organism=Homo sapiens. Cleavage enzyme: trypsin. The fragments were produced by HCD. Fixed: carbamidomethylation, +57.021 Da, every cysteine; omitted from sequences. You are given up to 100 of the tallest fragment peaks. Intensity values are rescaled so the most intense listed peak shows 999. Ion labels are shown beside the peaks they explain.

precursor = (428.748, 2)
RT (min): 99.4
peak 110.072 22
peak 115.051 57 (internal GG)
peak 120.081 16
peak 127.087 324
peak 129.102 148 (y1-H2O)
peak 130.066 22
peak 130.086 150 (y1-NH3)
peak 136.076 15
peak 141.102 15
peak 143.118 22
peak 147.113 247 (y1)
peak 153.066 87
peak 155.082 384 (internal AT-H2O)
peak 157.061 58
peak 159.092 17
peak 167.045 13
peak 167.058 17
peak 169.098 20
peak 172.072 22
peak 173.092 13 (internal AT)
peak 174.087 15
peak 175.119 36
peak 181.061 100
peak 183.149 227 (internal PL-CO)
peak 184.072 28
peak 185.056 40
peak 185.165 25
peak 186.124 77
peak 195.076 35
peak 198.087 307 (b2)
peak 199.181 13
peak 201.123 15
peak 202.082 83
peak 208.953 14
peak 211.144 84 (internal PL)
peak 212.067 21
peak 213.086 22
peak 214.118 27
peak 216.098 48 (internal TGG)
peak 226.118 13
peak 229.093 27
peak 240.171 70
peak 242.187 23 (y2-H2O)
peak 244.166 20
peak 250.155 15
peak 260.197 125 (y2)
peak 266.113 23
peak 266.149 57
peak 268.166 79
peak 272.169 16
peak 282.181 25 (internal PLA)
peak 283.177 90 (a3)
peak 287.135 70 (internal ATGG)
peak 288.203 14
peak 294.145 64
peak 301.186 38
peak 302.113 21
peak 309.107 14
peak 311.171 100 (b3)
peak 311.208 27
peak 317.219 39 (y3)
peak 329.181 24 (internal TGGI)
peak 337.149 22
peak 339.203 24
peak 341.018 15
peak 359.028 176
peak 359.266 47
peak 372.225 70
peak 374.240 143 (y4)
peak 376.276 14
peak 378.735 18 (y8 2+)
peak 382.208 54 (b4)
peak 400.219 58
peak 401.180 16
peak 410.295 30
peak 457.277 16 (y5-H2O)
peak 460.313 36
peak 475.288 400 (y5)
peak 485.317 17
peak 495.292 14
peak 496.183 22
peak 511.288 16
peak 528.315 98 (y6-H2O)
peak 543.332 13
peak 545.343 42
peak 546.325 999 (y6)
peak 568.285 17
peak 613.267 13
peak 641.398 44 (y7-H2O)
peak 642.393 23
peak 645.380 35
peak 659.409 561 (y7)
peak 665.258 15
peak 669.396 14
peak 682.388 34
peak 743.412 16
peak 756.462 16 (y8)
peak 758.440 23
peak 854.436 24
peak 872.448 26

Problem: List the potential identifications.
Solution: [+43.0058]-GPLATGGIK
Match confidence: 0.99

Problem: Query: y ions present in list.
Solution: y1, y2, y3, y4, y5, y6, y7 and y8.

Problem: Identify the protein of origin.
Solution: Translation machinery-associated protein 7B (TMA7B, A0A024R1R8), residues 51 to 59; number of other genes with the same peptide: 1.

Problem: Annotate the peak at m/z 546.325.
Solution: The ion at m/z 546.325 is y6, corresponding to the last 6 residues (ATGGIK), charge 1+.

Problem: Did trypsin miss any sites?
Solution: None.